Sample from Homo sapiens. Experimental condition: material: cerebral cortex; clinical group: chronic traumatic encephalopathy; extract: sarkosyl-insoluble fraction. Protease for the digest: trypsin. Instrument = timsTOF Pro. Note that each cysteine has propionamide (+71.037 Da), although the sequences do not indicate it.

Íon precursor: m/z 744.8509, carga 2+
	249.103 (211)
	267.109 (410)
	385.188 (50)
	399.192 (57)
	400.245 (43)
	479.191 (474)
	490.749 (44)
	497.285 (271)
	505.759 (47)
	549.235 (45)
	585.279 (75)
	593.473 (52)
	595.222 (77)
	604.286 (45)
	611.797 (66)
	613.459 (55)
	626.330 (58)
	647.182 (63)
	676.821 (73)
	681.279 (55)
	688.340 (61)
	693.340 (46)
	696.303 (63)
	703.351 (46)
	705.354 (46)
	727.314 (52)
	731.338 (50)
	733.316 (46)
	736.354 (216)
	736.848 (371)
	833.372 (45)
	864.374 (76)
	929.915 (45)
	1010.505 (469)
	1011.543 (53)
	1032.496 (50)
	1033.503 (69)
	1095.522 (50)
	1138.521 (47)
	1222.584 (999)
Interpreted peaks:
| m/z | ion |
|---|---|
| 497.285 | y5 |
| 626.330 | y6 |
| 1010.505 | y9 |
| 505.759 | y9²⁺ |
| 1222.584 | y11 |
| 611.797 | y11²⁺ |
| 267.109 | b2 |
| 479.191 | b4 |
| 249.103 | b2-H2O |
Best match: HEPDPCLEPAPGR (confidence 90%)
Mass error: +3.0 ppm
Explained intensity: 58%
Backbone bonds with an ion: 4 of 12
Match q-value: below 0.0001
Species: Homo sapiens
Stretches of unproven order: H1-E2, P3-D4, P5-L7, P9-R13